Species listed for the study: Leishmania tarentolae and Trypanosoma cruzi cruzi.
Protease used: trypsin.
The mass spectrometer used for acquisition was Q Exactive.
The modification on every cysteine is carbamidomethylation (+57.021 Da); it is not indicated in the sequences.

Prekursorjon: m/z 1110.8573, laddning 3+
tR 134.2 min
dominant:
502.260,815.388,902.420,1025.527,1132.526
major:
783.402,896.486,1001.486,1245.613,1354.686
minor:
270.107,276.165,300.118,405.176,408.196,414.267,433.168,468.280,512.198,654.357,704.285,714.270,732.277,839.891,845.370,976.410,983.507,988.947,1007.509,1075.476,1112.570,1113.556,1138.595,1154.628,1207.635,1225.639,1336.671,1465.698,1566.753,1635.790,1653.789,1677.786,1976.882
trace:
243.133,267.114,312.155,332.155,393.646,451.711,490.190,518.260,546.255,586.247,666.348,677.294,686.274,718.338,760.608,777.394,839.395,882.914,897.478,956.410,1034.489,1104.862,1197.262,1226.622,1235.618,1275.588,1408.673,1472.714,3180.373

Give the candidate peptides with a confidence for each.
1. ESIPKELWELEPDSPDGYIMVSPTDPETR, highly likely, 90%

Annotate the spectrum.
243.133 int. EL
270.107 int. PDG
276.165 y(2)
300.118 int. PDS
312.155 b(3)-H2O
408.196 y(7)++
433.168 int. PDGY
451.711 y(8)++
468.280 int. IPKE
502.260 y(4)
512.198 int. PDSPD
546.255 int. PDGYI
654.357 int. PKELW
666.348 b(6)-H2O
677.294 int. PDGYIM
718.338 y(6)
783.402 int. PKELWE
815.388 y(7)
839.395 y(15)++
839.891 y(15)++ iso1
882.914 y(16)++
902.420 y(8)
983.507 b(8)
988.947 y(18)++
1001.486 y(9)
1034.489 b(18)-H2O++
1104.862 prec-H2O+++
1112.570 b(9)
1132.526 y(10)
1207.635 b(10)-H2O
1225.639 b(10)
1245.613 y(11)
1336.671 b(11)-H2O
1354.686 b(11)
1408.673 y(12)
1465.698 y(13)
1566.753 b(13)
1635.790 b(14)-H2O
1653.789 b(14)
1677.786 y(15)
1976.882 y(18)

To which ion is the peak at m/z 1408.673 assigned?
The ion y(12) gives the peak at m/z 1408.673; it corresponds to the last 12 residues (YIMVSPTDPETR), charge 1+.

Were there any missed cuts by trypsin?
It contains 1, located after K5.

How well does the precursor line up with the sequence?
Theoretical m/z = 1110.8623, thus error = -4.5 ppm.